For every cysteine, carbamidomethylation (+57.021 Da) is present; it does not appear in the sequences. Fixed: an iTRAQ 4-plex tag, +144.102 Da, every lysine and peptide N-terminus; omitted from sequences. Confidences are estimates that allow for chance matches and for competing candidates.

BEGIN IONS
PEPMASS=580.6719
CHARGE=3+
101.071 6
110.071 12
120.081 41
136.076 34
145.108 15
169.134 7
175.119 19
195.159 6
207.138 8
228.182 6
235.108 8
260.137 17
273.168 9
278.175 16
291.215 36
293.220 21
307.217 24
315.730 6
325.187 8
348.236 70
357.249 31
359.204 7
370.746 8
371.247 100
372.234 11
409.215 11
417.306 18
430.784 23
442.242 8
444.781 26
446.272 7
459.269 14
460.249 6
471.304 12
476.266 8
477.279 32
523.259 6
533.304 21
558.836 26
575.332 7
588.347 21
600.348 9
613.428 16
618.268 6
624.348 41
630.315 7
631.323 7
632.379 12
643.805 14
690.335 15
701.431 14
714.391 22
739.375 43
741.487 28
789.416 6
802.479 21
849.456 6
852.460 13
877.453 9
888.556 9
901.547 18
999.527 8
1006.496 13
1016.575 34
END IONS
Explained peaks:
mz,ion
291.22,y1+ +K
348.24,y2+ +G
477.28,y3+ +E
624.35,y4+ +F
739.38,y5+ +D
852.46,y6+ +L
999.53,y7+ +F
417.31,b1+ +K
613.43,b3+ +PV
307.22,b3++
741.49,b4+ +Q
371.25,b4++
888.56,b5+ +F
444.78,b5++
558.84,b7++ +LD
459.27,y3-H2O+
460.25,y3-NH3+
325.19,int PVQ
523.26,int FLDF
101.07,imm(Q)
120.08,imm(F)
145.11,intact tag
Potential peptides:
* KPVQFLDFEGK [very strong]
Calculated monoisotopic mass: 1738.9983 Da | Error: -2.6 ppm | Bonds covered: 9 of 10 | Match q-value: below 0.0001 | Source protein: Sodium-coupled neutral amino acid transporter 5 (Slc38a5, Q3U1J0) | Measured neutral mass: 1738.994 Da | Stretches of unproven order: P2-V3

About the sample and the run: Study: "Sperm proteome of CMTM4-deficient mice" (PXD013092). Sample from Mus musculus. Sample conditions: material: sperm; itraq mix: Cmtm4 knockout and wild type. The proteins underwent trypsin digestion. The instrument in this experiment was Q Exactive.